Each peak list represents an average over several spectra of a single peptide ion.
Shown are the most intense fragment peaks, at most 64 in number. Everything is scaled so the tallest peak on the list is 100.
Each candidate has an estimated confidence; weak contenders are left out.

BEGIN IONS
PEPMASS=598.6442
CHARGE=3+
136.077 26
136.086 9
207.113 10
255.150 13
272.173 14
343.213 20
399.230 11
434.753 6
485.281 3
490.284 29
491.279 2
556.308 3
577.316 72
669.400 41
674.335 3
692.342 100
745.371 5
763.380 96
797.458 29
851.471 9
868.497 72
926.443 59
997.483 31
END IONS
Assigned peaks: 272.17 -> y2 +PR, 343.21 -> y3 +A, 490.28 -> y4 +F, 577.32 -> y5 +S, 692.34 -> y6 +D, 763.38 -> y7 +A, 926.44 -> y8 +Y, 997.48 -> y9 +A, 485.28 -> b5, 669.40 -> b7 +IA, 797.46 -> b8 +Q, 399.23 -> b8²⁺, 868.50 -> b9 +A, 434.75 -> b9²⁺, 255.15 -> y2-NH3, 674.34 -> y6-H2O, 745.37 -> y7-H2O, 851.47 -> b9-NH3, 136.08 -> immonium Y, 491.28 -> y4 isotope
Rank 1: GGLKEIAQAYADSFAPR, 0.99
Calculated mass: 1792.9108 Da
Matched intensity: 97%

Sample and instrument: Sample origin: Zea mays. The peptide ions were fragmented by CID.